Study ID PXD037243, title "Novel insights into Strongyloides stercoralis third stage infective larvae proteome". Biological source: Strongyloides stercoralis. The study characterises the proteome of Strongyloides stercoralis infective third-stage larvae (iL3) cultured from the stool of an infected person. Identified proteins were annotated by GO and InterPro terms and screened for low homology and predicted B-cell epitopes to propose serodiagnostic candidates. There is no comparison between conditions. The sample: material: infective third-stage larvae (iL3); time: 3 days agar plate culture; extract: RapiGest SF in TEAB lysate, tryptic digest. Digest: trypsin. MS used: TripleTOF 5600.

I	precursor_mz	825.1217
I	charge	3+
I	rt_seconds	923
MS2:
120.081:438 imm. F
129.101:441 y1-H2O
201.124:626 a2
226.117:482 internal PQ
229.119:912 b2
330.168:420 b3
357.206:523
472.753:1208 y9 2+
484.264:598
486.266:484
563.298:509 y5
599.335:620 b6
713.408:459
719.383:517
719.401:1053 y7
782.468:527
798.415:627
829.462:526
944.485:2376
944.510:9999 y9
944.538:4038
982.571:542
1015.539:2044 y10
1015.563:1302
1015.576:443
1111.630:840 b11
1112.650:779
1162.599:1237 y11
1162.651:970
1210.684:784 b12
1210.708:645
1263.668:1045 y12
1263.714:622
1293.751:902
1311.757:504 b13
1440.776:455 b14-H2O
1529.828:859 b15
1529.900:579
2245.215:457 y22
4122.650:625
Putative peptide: VETGVLKPGMVVTFAPQGVSTEVK (confidence 0.90)
Modified residues: none | Elemental formula: C111H185N27O34S | Precursor mass error: +5.4 ppm | Cleavages seen: 10 of 23 | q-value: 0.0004 | Order not shown by the fragments: V1-E2, G4-L6, K7-V11, P16-Q17, G18-V19, S20-K24